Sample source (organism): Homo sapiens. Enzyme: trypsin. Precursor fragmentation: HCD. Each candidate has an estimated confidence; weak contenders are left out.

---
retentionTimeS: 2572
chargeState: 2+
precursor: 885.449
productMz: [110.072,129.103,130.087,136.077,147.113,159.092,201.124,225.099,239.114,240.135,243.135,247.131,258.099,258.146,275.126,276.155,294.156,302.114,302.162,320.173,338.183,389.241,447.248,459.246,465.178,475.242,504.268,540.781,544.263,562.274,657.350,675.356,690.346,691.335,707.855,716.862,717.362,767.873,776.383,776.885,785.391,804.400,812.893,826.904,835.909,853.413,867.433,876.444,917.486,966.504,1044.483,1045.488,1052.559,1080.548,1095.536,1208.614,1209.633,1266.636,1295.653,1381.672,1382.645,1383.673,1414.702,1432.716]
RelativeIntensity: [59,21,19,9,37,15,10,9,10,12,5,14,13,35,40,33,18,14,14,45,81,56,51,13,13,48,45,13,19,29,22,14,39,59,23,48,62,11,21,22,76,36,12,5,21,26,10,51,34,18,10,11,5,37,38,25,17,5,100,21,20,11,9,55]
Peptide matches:
#1 VTHHSIELYWDLEK (confident)
Mods: none; Share of listed intensity explained: 91%; Backbone bonds with an ion: 13 of 13; Protein match: Fibronectin type 3 and ankyrin repeat domains protein 1 (FANK1, Q8TC84); Position in protein: 20-33; Taxon: Homo sapiens; Neutral mass: 1768.883 Da
Identified fragments: 110.072: imm H; 129.103: y(1)-H2O; 130.087: y(1)-NH3; 136.077: imm Y; 147.113: y(1); 159.092: imm W; 201.124: b(2); 225.099: int(HS); 239.114: int(TH); 243.135: int(IE); 247.131: int(HH-CO); 258.146: y(2)-H2O; 275.126: int(HH); 276.155: y(2); 302.114: int(WD); 320.173: b(3)-H2O; 338.183: b(3); 389.241: y(3); 447.248: a(4); 459.246: b(8)++; 465.178: int(YWD); 475.242: b(4); 504.268: y(4); 540.781: b(9)++; 544.263: b(5)-H2O; 562.274: b(5); 657.350: b(6)-H2O; 675.356: b(6); 690.346: y(5); 691.335: b(11)++; 707.855: y(11)-H2O++; 716.862: y(11)++; 717.362: y(11)++ iso1; 776.383: y(12)-H2O++; 776.885: y(12)-NH3++; 785.391: y(12)++; 804.400: b(7); 826.904: y(13)-H2O++; 835.909: y(13)++; 853.413: y(6); 876.444: precursor-H2O++; 917.486: b(8); 966.504: y(7); 1052.559: a(9); 1080.548: b(9); 1095.536: y(8); 1208.614: y(9); 1266.636: b(10); 1295.653: y(10); 1381.672: b(11); 1414.702: y(11)-H2O; 1432.716: y(11)